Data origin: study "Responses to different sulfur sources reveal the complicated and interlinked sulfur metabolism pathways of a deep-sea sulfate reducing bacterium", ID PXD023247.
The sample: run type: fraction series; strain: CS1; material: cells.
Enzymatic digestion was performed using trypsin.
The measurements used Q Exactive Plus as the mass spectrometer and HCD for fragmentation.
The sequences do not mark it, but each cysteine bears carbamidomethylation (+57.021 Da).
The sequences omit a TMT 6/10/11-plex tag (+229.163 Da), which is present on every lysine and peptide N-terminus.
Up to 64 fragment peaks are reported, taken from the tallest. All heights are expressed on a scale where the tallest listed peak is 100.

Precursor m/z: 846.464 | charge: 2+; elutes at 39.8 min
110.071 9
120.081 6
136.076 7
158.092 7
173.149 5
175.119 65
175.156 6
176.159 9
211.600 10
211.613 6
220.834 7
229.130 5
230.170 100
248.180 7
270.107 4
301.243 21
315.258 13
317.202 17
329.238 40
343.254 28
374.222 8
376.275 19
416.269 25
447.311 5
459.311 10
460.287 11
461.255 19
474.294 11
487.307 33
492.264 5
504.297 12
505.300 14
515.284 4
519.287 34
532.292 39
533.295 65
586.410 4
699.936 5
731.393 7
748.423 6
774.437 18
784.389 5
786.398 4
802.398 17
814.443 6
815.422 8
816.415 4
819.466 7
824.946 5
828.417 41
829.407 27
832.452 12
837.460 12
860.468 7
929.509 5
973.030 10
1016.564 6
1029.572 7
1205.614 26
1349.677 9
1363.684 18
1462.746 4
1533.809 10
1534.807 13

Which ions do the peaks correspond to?
y1	175.12
y4	460.29
y8	832.45
y11	1205.61
y13	1363.68
b1	329.24
b2	416.27
b3	487.31
b6	860.47
b8	1016.56
y1-NH3	158.09
y2-NH3	229.13
y8-H2O	814.44
y8-NH3	815.42
a1	301.24
a3	459.31
precursor-H2O^2+	837.46
imm(F)	120.08
whole tag	230.17

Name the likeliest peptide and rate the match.
#1 VSAPFEGVSETIAR, 0.99

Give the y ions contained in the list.
y1, y4, y8, y11 and y13.

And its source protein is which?
Radical SAM protein (E8L03_10620, A0ABX6NI38), residues 150 to 163.

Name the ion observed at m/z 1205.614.
The peak at m/z 1205.614 is the ion y11, which here means the last 11 residues (PFEGVSETIAR), charge 1+.

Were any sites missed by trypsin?
Zero.